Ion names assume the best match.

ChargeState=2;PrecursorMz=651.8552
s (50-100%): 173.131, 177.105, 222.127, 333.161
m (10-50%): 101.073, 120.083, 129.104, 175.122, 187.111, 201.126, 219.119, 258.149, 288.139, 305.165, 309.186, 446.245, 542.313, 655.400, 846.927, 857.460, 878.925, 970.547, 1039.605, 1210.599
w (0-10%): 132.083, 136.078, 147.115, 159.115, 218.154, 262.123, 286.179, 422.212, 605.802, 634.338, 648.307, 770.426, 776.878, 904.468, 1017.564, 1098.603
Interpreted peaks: y1+ +R = 175.122; y5+ = 542.313; y6+ +I = 655.400; y7+ +D = 770.426; y8+ +S = 857.460; y9+ +L = 970.547; y10+ +Q = 1098.603; b2+ +(cam)-FQ = 333.161; b3+ +L = 446.245; b5+ +SD = 648.307; a1+ = 177.105; a2+ = 305.165; internal-LS-CO = 173.131; internal-LS = 201.126; imm Q = 101.073; imm F = 120.083
Proposed peptides:
- (cam)-FQLSDIPAAQR	fairly high, 85%
Mods: carbamidomethylation on the N-terminus; Mass error: +17.7 ppm; Intensity explained: 61%; Bond coverage: 7 of 10

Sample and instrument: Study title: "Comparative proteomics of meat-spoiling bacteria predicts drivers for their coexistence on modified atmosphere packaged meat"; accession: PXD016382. Sample details: material: bacterial cells; medium: meat simulation medium; time: exponential growth phase. The digesting enzyme was trypsin. Instrument = Q Exactive HF-X; fragmentation = HCD.